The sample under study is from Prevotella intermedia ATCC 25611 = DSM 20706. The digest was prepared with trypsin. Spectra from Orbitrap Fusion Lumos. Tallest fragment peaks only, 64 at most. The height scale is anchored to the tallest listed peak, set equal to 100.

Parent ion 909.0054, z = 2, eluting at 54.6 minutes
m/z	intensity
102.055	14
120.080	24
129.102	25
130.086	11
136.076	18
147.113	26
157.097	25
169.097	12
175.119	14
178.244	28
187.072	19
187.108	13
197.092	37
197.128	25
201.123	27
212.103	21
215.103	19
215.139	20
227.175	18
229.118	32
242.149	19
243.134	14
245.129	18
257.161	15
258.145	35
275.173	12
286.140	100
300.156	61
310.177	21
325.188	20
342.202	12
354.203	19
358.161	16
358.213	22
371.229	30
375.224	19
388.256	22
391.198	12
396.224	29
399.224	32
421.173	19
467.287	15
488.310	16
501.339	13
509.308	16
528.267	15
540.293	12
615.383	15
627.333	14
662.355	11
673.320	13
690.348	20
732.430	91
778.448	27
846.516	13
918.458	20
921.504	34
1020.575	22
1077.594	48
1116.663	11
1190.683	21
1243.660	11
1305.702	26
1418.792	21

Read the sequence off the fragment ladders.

The precursor's neutral mass is 1815.996 Da, given m/z 909.0054 and charge 2+.

y ladder from the C-terminus, baseline water + proton = 19.018:
y1 147.113: +128.095 = K
y2 275.173: +128.060 = Q
y3 388.256: +113.083 = L/I
y4 501.339: +113.083 = L/I
y5 615.383: +114.044 = N
y6 778.448: +163.065 = Y
y7 921.504: +143.056 = E(+14.02)
y8 1020.575: +99.071 = V
y9 1077.594: +57.019 = G
y10 1190.683: +113.089 = L/I
y11 1305.702: +115.019 = D
y12 1418.792: +113.090 = L/I
Delta mass, final y ion to intact peptide (MH+): 398.21 = unidentified residues

For the b series, read from the N-terminus and start from a proton (1.007):
b ion 157.097: +156.090 = a gap that may be R, or G + V (this step gives no order)
b ion 286.140: +129.043 = E
b ion 399.224: +113.084 = L/I
b ion 627.333: +228.109 = a gap that may be D + L/I, or E + V, or M + P (this step gives no order)

From these steps alone: (156.090 Da)ELLDLGVE[Methyl]YNLLQK. Leu and Ile weigh the same, so both are written L.

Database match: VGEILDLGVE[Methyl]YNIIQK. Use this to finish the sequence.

156.090 Da is VG, whose residues add up to 156.090.
Whole peptide: calculated 1815.998 Da, measured 1815.996.

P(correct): 90%
Marked peaks: 286.140 -> b3 | 300.156 -> internal GEI | 1077.594 -> y9 | 258.145 -> a3 | 921.504 -> y7 | 399.224 -> b4 | 371.229 -> y3-NH3 | 778.448 -> y6 | 147.113 -> y1 | 1305.702 -> y11 | 157.097 -> b2 | 129.102 -> a2 | 388.256 -> y3 | 1020.575 -> y8 | 1190.683 -> y10 | 1418.792 -> y12 | 421.173 -> internal E[Methyl]YN | 136.076 -> immonium Y | 257.161 -> y2-H2O | 615.383 -> y5 | 102.055 -> immonium E | 627.333 -> b6 | 501.339 -> y4 | 391.198 -> internal YNI | 275.173 -> y2 | 342.202 -> internal ILD | 130.086 -> y1-NH3